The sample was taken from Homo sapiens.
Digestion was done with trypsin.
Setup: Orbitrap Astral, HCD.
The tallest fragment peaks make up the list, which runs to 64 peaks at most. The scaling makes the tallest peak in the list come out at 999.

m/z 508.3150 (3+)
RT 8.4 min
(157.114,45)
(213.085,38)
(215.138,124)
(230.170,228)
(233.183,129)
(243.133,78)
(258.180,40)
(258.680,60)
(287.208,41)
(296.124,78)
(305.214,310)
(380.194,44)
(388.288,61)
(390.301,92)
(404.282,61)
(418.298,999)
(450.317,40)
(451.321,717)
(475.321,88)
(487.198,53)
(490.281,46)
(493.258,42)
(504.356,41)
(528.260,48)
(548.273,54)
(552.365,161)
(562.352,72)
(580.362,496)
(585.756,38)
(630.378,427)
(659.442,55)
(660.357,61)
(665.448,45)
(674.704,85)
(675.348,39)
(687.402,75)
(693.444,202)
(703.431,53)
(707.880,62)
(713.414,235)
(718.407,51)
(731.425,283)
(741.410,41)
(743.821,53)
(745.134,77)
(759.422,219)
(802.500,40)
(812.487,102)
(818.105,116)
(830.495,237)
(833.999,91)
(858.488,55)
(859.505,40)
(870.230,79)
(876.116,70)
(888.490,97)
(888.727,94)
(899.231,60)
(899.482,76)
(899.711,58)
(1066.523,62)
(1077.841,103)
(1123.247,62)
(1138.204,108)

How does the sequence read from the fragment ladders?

The uncharged mass of the precursor at m/z 508.3150 (3+) is 1521.923 Da.

y ions in order from the C-terminus, measured from water plus a proton (19.018):
y1 451.321: +432.303 = K(+304.21)
y2 580.362: +129.041 = E
y3 693.444: +113.082 = L/I
Remainder from the last y ion to MH+: 829.49 = a gap that this step does not resolve

Series: b; read from: N-terminus; start: a proton (1.007):
b1 418.298: +417.291 = L/I with the terminal +304.21
b3 630.378: +212.080 = a gap consistent with D + P
b4 731.425: +101.047 = T
b5 830.495: +99.070 = V
Whole peptide (MH+, less water) minus the last b ion: 674.42 = a gap that this step does not resolve

Sequence with mass gaps: (tmtpro)-L[gap 212.080]TVLEK(tmtpro). Each L may be isoleucine.

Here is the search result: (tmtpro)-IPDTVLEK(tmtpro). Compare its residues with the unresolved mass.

- PD: calculated 212.080, observed 212.080
The peptide's calculated mass is 1521.926 Da.

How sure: 0.99
Peaks accounted for: 213.085 int PD, 215.138 int LE-CO, 243.133 int LE, 305.214 tag ion, 390.301 a1, 418.298 b1, 451.321 y1, 562.352 y2-H2O, 580.362 y2, 630.378 b3, 693.444 y3, 703.431 a4, 713.414 b4-H2O, 731.425 b4, 802.500 a5, 812.487 b5-H2O, 830.495 b5